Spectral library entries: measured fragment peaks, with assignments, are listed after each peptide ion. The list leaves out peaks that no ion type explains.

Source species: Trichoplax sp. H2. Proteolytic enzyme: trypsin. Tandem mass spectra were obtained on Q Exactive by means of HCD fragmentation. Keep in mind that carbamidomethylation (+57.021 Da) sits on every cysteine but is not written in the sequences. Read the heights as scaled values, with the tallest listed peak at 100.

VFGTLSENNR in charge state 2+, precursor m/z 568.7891
84.045 <8.9> = imm E-H2O,
86.097 <44.7> = imm L/I,
102.056 <3.9> = imm E,
120.081 <100.0> = imm F,
175.119 <17.8> = y1,
205.098 <3.9> = int. FG,
219.149 <99.8> = a2,
247.143 <32.0> = b2,
304.164 <5.6> = b3,
387.202 <5.4> = b4-H2O,
403.204 <6.7> = y3,
408.204 <7.6> = y7-H2O++,
619.275 <57.1> = y5,
732.359 <24.7> = y6,
890.428 <60.1> = y8,
1037.498 <5.3> = y9
P(correct): 99%

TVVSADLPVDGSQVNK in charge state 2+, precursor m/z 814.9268
129.102 <12.9> = y1-H2O,
147.112 <10.1> = y1,
173.128 <73.8> = a2,
187.107 <11.3> = int. VS,
201.123 <100.0> = b2,
261.156 <9.5> = y2,
300.191 <13.8> = b3,
373.171 <16.9> = int. VSAD,
573.284 <12.2> = b6,
632.332 <12.5> = y6,
943.483 <88.1> = y9,
1056.569 <19.6> = y10,
1171.598 <12.3> = y11
P(correct): 99%

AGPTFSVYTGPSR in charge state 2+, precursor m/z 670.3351
101.071 <45.8> = a2,
120.081 <81.4> = imm F,
155.081 <13.0> = int. GP,
171.112 <39.8> = int. PT-CO,
175.119 <42.4> = y1,
181.096 <14.9> = int. PT-H2O,
199.107 <18.8> = int. PT,
309.156 <34.5> = b4-H2O,
359.203 <11.1> = y3,
416.222 <33.0> = y4,
433.204 <10.8> = int. PTFS,
456.222 <31.1> = b5-H2O,
517.271 <38.2> = y5,
606.306 <11.7> = y11++,
680.333 <53.9> = y6,
779.396 <16.6> = y7,
866.435 <100.0> = y8,
1013.508 <66.1> = y9,
1114.544 <10.4> = y10
P(correct): 99%

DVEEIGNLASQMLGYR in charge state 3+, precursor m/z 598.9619
136.075 <100.0> = imm Y,
175.119 <52.9> = y1,
187.107 <97.0> = a2,
201.123 <16.8> = int. VE-CO,
215.103 <23.6> = b2,
229.118 <18.2> = int. VE,
243.132 <14.9> = int. EI,
259.092 <14.4> = int. EE,
395.204 <22.2> = y3,
473.189 <11.8> = b4,
508.294 <37.0> = y4,
639.323 <44.4> = y5,
837.392 <13.5> = y7-NH3,
854.417 <27.9> = y7,
925.460 <23.5> = y8
P(correct): 99%

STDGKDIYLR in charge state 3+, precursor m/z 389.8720
84.081 <25.1> = imm K-NH3,
86.097 <100.0> = imm L/I,
88.040 <2.2> = imm D,
136.075 <12.7> = imm Y,
161.092 <14.6> = a2,
171.076 <6.1> = b2-H2O,
175.119 <21.7> = y1,
186.123 <7.9> = int. GK,
189.086 <7.6> = b2,
288.202 <9.8> = y2,
293.628 <1.8> = b6-H2O++,
301.149 <1.6> = int. DGK,
383.869 <2.4> = precursor-H2O+++,
404.240 <2.1> = y6++,
416.178 <2.4> = int. DGKD,
432.750 <6.0> = y7++,
451.266 <15.0> = y3,
490.264 <6.1> = y8++,
564.349 <8.5> = y4,
679.376 <29.4> = y5
P(correct): 99%

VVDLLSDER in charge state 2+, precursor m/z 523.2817
84.045 <24.8> = imm E-H2O,
86.097 <100.0> = imm L/I,
88.040 <13.2> = imm D,
102.055 <22.9> = imm E,
171.149 <38.7> = a2,
175.119 <42.6> = y1,
199.144 <13.0> = b2,
304.162 <14.9> = y2,
314.171 <14.6> = b3,
506.222 <5.4> = y4,
619.304 <9.9> = y5,
732.389 <5.3> = y6,
847.417 <19.0> = y7
P(correct): 99%